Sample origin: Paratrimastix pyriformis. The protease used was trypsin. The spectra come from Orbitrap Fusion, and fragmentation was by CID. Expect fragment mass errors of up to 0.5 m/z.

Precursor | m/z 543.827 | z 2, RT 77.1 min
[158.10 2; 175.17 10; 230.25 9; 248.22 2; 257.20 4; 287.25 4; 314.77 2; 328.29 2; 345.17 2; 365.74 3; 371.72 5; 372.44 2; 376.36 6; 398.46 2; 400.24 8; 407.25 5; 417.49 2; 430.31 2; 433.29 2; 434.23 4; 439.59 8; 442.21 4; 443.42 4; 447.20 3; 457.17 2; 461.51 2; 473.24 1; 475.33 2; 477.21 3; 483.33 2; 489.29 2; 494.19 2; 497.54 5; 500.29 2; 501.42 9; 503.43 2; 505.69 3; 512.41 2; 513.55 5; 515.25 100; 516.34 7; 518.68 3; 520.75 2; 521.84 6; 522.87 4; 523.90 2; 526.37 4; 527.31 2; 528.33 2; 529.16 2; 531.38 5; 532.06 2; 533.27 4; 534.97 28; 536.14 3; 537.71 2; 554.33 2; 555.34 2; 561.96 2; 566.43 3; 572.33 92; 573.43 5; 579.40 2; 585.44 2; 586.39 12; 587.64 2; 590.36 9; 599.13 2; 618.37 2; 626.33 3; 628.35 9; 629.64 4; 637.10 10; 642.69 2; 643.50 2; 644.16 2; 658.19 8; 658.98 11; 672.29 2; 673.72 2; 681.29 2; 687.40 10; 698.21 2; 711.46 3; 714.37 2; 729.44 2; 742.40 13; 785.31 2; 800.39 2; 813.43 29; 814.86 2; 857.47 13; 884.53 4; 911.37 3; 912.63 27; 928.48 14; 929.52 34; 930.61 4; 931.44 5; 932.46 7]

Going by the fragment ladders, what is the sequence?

The 2+ precursor at m/z 543.827 corresponds to a neutral mass of 1085.639 Da.

Beginning at water plus a proton (19.018), read the y ions from the C-terminus:
y1 175.17: +156.15 = R
y? 572.33: +397.16 = unidentified residues
y? 687.40: +115.07 = D
y? 800.39: +112.99 = L/I
From the final y ion to the whole peptide (MH+): 286.26 = G with the terminal +229.16

Take a proton (1.007) as the start and read the b series from the N-terminus:
b1 287.25: +286.24 = G with the terminal +229.16
b2 400.24: +112.99 = L/I
b3 515.25: +115.01 = D
b4 628.35: +113.10 = L/I
b5 742.40: +114.05 = N
b6 813.43: +71.03 = A
b7 912.63: +99.20 = V
MH+ minus water minus the last b ion: 156.01 = R

The matched peptide reads (tmt)-GIDINAVR and has a calculated mass of 1085.640 Da. The masses do not tell L from I, so that choice is not read from the ladders.

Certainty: high, 99%
Annotated peaks: y1 175.17; y4^2 230.25; y2-NH3 257.20; b1 287.25; b2 400.24; y4-NH3 442.21; b3 515.25; b3 M+1 516.34; precursor-H2O^2 534.97; y5 572.33; y5 M+1 573.43; b4 628.35; y6 687.40; b5 742.40; y7 800.39; b6 813.43; a7 884.53; b7 912.63